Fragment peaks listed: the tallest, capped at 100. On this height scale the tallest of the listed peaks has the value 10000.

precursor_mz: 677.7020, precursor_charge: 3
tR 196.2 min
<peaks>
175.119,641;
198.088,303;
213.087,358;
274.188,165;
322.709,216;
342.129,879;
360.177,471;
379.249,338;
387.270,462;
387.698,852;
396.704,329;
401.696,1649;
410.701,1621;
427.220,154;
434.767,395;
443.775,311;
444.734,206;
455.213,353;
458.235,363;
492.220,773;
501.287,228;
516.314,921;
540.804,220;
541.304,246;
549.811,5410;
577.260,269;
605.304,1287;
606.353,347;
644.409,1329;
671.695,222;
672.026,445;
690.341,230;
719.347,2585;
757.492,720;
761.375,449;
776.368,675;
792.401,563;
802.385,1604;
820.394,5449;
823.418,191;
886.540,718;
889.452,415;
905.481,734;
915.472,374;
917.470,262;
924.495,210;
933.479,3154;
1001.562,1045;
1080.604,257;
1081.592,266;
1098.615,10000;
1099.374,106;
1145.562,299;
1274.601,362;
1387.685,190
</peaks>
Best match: [+57.0215]-RYDLNTLPDELKELVR (more likely than not, 70%)
Precursor neutral mass: 2030.084 Da
Labelled peaks: {"y(1)": 175.119, "int(PD)": 213.087, "y(2)": 274.188, "y(5)++": 322.709, "int(PDE)": 342.129, "b(5)++": 360.177, "y(6)++": 379.249, "y(3)": 387.270, "b(6)-H2O++": 401.696, "b(6)++": 410.701, "int(TLPD)": 427.220, "y(7)-H2O++": 434.767, "y(7)++": 443.775, "int(LPDE)": 455.213, "b(7)-H2O++": 458.235, "b(3)": 492.220, "y(8)++": 501.287, "y(4)": 516.314, "y(9)-H2O++": 540.804, "y(9)-NH3++": 541.304, "y(9)++": 549.811, "b(4)": 605.304, "y(10)++": 606.353, "y(5)": 644.409, "precursor-H2O+++": 671.695, "precursor-NH3+++": 672.026, "b(5)": 719.347, "y(6)": 757.492, "a(6)": 792.401, "b(6)-H2O": 802.385, "b(6)": 820.394, "y(7)": 886.540, "a(7)": 905.481, "b(7)-H2O": 915.472, "b(7)": 933.479, "y(8)": 1001.562, "y(9)-H2O": 1080.604, "y(9)-NH3": 1081.592, "y(9)": 1098.615, "b(9)": 1145.562, "b(10)": 1274.601, "b(11)": 1387.685}

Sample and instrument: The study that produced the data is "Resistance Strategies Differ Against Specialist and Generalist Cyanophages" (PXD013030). Sample conditions: organism: Synechococcus; treatment: cyanophage infection. enzyme=trypsin. Data were collected with HCD fragmentation on Q Exactive.